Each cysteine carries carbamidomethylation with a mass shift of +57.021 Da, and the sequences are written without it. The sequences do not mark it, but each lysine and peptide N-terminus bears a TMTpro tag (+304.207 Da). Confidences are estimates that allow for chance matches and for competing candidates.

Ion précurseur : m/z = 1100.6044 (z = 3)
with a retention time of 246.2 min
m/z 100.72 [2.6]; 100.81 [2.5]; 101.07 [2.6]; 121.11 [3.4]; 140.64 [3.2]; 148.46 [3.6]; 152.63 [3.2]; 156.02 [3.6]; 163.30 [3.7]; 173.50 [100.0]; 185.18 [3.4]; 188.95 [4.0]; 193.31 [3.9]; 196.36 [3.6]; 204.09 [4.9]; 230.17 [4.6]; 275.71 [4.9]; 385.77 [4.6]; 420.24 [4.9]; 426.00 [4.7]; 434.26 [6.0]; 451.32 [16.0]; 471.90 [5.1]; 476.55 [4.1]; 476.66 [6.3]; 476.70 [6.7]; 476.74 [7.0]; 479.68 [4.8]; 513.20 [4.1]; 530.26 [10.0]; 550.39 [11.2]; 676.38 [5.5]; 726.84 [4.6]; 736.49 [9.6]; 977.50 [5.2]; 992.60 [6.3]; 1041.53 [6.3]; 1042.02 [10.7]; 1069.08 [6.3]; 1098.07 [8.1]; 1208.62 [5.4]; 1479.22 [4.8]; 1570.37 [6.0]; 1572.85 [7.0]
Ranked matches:
  ELEEEEAEKEEQLLQQSVVK (fairly confident)
PTMs: only the fixed ones
Elemental formula: C125[13C]21H242N28[15N]6O50
Calculated monoisotopic mass: 3298.7966 Da
Neutral mass: 3298.791 Da
Ions assigned: 101.07 is imm(Q), 434.26 is b1, 451.32 is y1, 550.39 is y2, 676.38 is b3, 736.49 is y4, 977.50 is b11^2, 992.60 is y6, 1041.53 is b12^2, 1042.02 is b12^2 isotope, 1098.07 is b13^2

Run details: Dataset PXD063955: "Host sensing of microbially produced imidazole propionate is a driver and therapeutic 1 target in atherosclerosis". The origin of the sample is Mus musculus. The proteins underwent trypsin digestion. Fragment spectra were generated by HCD and measured on Orbitrap Fusion.